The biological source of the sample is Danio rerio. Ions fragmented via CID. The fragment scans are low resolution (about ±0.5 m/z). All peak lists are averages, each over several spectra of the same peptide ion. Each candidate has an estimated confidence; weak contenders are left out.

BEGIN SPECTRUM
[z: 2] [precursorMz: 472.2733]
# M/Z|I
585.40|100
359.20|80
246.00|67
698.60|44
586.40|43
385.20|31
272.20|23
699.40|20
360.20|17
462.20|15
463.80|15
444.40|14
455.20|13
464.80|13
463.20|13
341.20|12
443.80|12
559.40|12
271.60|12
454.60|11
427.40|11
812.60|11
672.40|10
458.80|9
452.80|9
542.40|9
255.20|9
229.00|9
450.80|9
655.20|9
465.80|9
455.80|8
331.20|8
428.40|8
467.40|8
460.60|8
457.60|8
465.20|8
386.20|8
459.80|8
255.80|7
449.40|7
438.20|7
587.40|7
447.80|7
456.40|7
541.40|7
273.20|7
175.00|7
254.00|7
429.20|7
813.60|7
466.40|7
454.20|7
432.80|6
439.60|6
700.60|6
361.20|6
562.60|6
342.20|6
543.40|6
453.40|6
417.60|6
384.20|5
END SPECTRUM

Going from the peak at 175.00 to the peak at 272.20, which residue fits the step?
It works out to 97.20, which fits proline (P) (residue mass 97.05).

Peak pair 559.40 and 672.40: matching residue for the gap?
Subtraction gives 113.00, which matches the residue mass of leucine or isoleucine (L/I) (113.08).

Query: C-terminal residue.
R, arginine.

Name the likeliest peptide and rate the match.
MNILSLPR (prob. 99%)

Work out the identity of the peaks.
175.00 y1, 229.00 b2-NH3, 246.00 b2, 255.20 y2-NH3, 272.20 y2, 331.20 a3, 341.20 b3-H2O, 359.20 b3, 360.20 b3 iso1, 385.20 y3, 386.20 y3 iso1, 455.20 b4-NH3 or y4-NH3, 541.40 b5-H2O, 559.40 b5, 585.40 y5, 586.40 y5 iso1, 672.40 b6, 698.60 y6, 699.40 y6 iso1, 812.60 y7, 813.60 y7 iso1

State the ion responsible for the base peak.
At m/z 585.40 the ion is y5, which denotes the last 5 residues (LSLPR), charge 1+.

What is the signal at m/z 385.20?
The ion y3 gives the peak at m/z 385.20; it corresponds to the last 3 residues (LPR), charge 1+.

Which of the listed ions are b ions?
b2, b3, b5 and b6.